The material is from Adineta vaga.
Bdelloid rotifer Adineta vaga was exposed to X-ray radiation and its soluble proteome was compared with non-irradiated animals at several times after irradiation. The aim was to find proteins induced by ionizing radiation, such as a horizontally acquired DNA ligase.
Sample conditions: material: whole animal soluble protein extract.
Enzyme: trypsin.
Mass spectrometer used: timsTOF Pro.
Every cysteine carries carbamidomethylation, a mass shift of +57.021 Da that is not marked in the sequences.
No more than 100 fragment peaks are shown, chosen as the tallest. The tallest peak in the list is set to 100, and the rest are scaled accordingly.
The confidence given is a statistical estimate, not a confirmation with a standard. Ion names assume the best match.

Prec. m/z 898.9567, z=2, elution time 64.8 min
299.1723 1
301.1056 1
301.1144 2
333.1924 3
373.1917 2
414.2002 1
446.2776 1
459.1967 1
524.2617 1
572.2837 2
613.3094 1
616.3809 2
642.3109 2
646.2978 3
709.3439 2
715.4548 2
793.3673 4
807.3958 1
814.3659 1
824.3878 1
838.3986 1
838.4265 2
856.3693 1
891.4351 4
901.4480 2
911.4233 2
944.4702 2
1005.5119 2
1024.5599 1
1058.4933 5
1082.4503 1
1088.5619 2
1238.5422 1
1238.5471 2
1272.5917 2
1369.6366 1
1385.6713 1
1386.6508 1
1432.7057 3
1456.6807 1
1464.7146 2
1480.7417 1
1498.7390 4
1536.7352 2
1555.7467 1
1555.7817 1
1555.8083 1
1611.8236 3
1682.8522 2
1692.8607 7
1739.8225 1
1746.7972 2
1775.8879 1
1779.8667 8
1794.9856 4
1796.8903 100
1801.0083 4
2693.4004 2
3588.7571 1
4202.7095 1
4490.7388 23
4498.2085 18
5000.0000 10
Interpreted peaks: y2+ 333.19; y3+ 446.28; y5+ 616.38; y6+ 715.45; y9+ 1088.56; y10++ 613.31; y12+ 1498.74; y13+ 1611.82; y14+ 1682.85; b3+ 299.17; b4+ 459.20; b5+ 572.28; b6+ 709.34; b7+ 838.40; b9+ 1082.45; b11+ 1238.55; b13+ 1464.71; y12-H2O+ 1480.74; parent+ 1796.89
Assignment: NAICLHEEDVGILWK (60%); alternatively NAICIHEEDVGLLWK (30%)
The sequence fits with Ile and with Leu.